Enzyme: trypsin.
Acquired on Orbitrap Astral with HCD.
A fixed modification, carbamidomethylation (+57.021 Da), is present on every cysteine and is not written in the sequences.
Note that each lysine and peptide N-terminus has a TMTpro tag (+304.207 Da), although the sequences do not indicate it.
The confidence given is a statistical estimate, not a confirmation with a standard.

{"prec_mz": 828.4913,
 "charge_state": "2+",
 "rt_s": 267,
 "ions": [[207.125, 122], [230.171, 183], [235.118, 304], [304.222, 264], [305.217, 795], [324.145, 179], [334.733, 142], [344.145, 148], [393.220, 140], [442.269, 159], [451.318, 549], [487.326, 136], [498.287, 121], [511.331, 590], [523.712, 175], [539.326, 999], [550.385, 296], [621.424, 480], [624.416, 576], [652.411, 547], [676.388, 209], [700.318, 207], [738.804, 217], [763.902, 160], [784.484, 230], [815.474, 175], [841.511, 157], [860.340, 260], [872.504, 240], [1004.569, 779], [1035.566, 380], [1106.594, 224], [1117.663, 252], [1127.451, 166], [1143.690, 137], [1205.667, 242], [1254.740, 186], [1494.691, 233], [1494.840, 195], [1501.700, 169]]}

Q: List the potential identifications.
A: PHIYGYAVK - 99%

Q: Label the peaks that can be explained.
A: 305.217: tag ion; 451.318: y1; 511.331: a2; 539.326: b2; 550.385: y2; 621.424: y3; 624.416: a3; 652.411: b3; 784.484: y4; 815.474: b4; 841.511: y5; 872.504: b5; 1004.569: y6; 1035.566: b6; 1106.594: b7; 1117.663: y7; 1205.667: b8; 1254.740: y8

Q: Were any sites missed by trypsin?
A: None present.

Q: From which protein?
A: Thiol S-methyltransferase TMT1A (TMT1A, Q9H8H3), residues 236 to 244.

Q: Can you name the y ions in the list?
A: y1, y2, y3, y4, y5, y6, y7 and y8.

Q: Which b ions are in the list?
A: b2, b3, b4, b5, b6, b7 and b8.